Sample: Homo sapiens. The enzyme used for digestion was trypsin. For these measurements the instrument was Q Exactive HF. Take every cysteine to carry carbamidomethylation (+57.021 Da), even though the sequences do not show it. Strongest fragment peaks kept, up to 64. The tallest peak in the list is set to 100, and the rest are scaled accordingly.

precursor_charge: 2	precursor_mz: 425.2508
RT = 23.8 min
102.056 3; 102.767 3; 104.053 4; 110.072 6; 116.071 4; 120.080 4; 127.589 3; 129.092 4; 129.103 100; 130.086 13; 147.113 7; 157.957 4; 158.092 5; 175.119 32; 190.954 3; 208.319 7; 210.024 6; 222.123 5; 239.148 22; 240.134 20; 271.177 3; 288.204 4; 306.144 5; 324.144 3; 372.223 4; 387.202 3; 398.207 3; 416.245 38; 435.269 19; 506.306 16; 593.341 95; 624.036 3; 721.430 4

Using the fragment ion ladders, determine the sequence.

The precursor m/z of 425.2508 at charge 2+ translates to a neutral mass of 848.487 Da.

y series | from C-terminus | start H2O + H+ (19.018):
y1 175.119: +156.101 = R
y2 288.204: +113.085 = L/I
y3 435.269: +147.065 = F
y4 506.306: +71.037 = A
y5 593.341: +87.035 = S
y6 721.430: +128.089 = K
From the final y ion to the full peptide (MH+): 128.06 = Q

The match is the peptide QKSAFIR. Its calculated mass is 848.487 Da. Note that the steps do not separate L from I.

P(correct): 99%
Fragment matches:
120.080 → imm F
158.092 → y1-NH3
175.119 → y1
239.148 → b2-H2O
240.134 → b2-NH3
271.177 → y2-NH3
288.204 → y2
306.144 → internal-SAF
398.207 → b4-NH3
416.245 → precursor-H2O^2
435.269 → y3
506.306 → y4
593.341 → y5
721.430 → y6